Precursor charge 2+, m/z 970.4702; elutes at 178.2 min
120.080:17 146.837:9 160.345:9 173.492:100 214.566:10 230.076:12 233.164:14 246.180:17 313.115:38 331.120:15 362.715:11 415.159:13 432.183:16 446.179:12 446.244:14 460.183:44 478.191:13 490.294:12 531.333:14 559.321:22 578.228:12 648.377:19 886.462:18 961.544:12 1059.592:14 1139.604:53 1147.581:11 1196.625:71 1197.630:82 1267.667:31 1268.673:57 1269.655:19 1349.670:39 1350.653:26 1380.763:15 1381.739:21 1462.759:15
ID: DGGTFISDADDVVSAMIVK, strong
Theoretical neutral mass: 1938.9245 Da; Observed mass: 1938.926 Da; Residues whose order the peaks leave open: D1-G3, S7-D8, A9-D10, D11-V13, S14-I17, V18-K19
Identified fragments:
  120.080 imm(F)
  230.076 b3
  246.180 y2
  313.115 b4-H2O
  331.120 b4
  460.183 b5-H2O
  478.191 b5
  648.377 y6
  961.544 y9
  1147.581 y11
  1349.670 y13
  1462.759 y14

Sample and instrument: The sample was obtained from Mus musculus. Protease used: trypsin. Mass spectrometer Orbitrap Fusion Lumos, fragmentation HCD.